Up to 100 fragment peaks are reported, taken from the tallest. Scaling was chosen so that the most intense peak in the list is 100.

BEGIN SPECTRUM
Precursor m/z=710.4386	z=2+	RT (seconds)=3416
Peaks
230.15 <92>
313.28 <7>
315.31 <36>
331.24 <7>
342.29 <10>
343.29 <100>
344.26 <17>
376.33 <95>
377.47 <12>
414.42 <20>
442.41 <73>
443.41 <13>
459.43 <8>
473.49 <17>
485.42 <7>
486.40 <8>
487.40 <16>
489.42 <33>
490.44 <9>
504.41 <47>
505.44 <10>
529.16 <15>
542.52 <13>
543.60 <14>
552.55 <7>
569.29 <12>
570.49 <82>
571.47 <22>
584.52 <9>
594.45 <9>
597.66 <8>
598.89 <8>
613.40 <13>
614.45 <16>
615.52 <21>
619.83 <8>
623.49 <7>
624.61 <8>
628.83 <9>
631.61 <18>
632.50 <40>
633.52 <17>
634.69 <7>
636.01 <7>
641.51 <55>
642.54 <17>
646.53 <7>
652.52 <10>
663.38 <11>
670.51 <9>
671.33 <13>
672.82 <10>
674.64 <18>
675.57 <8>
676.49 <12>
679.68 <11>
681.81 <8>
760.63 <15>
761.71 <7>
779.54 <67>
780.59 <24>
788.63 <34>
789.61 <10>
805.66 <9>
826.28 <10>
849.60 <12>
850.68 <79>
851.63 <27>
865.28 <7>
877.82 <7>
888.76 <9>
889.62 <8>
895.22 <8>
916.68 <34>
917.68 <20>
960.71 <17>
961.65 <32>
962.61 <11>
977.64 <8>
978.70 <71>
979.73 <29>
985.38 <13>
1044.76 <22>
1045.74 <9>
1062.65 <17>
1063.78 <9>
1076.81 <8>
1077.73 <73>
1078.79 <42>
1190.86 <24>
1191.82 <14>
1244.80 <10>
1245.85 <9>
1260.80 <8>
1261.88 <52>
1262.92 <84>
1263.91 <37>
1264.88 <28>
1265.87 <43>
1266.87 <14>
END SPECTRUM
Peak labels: 315.31: a1 | 343.29: b1 | 376.33: y1 | 377.47: y1 iso1 | 414.42: a2 | 442.41: b2 | 443.41: b2 iso1 | 486.40: y2-H2O | 487.40: y2-NH3 | 504.41: y2 | 505.44: y2 iso1 | 542.52: a3 | 552.55: b3-H2O | 570.49: b3 | 571.47: b3 iso1 | 614.45: y3-H2O | 623.49: b4-H2O | 632.50: y3 | 633.52: y3 iso1 | 641.51: b4 | 642.54: b4 iso1 | 760.63: a5 | 779.54: y4 | 780.59: y4 iso1 | 788.63: b5 | 789.61: b5 iso1 | 850.68: y5 | 851.63: y5 iso1 | 916.68: b6 | 917.68: b6 iso1 | 978.70: y6 | 979.73: y6 iso1 | 1044.76: b7 | 1045.74: b7 iso1 | 1077.73: y7 | 1078.79: y7 iso1
Interpretation: [TMT6plex]-LVQAFQQK[TMT6plex]
Certainty: 99%
PTMs: a TMT 6/10/11-plex tag on the N-terminus and a TMT 6/10/11-plex tag on K8
Molecular formula: C60[13C]8H112N14[15N]2O16
Calculated monoisotopic mass: 1418.8651 Da
Matched intensity: 56%
Order taken from the database: none

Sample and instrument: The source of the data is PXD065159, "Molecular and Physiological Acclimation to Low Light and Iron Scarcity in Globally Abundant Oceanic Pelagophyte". Species: Pelagomonas calceolata. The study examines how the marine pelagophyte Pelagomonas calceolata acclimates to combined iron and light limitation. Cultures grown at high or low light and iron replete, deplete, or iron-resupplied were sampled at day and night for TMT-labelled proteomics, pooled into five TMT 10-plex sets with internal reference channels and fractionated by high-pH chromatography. Cell pellets lysed, proteins reduced, alkylated, trypsin digested, C18 desalted, TMT10plex labelled with pooled reference channels, five sets fractionated by high-pH C18 and analysed on an LTQ Orbitrap Velos. Protease for the digest: trypsin. Fragmentation was carried out by CID, with LTQ Orbitrap Velos as the instrument. Fragments were measured at unit resolution, so match them within 0.5 m/z.